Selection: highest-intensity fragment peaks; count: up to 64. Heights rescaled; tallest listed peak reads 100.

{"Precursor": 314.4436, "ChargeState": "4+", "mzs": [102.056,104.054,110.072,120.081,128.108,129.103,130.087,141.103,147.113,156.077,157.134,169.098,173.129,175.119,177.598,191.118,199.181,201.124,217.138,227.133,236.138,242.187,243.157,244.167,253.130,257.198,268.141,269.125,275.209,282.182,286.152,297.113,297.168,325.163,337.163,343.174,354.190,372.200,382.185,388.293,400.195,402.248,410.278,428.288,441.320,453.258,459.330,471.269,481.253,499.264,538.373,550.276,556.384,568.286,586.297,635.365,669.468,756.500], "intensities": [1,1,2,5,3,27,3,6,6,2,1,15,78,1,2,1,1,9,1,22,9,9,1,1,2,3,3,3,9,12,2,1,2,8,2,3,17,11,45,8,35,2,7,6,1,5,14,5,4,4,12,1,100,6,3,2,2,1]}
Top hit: ERGGVSLPALKK
Estimated confidence: 99%
Not ruled out: none found
Mods: none
Molecular formula: C55H99N17O16
Precursor mass error: -0.2 ppm
Explained intensity: 82%
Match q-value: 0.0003
Precursor neutral mass: 1253.745 Da
Residues whose order the peaks leave open: none
Fragment ions: 147.113: y1 | 275.209: y2 | 388.293: y3 | 459.330: y4 | 556.384: y5 | 669.468: y6 | 756.500: y7 | 428.288: y8++ | 243.157: y10++++ | 282.182: y11++++ | 286.152: b2 | 343.174: b3 | 400.195: b4 | 499.264: b5 | 586.297: b6 | 129.103: y1-H2O | 130.087: y1-NH3 | 257.198: y2-H2O | 441.320: y4-H2O | 268.141: b2-H2O | 269.125: b2-NH3 | 325.163: b3-H2O | 382.185: b4-H2O | 481.253: b5-H2O | 568.286: b6-H2O | 102.056: a1 | 372.200: a4 | 471.269: a5 | 141.103: internal PA-CO | 169.098: internal PA | 173.129: internal SL-CO | 201.124: internal SL | 242.187: internal LK | 410.278: internal PALK

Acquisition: The material is from Mus musculus. Protein digestion was performed with trypsin. The peptides were measured on Q Exactive HF. Fragments with a clear isotope pattern were recalculated as singly charged ions.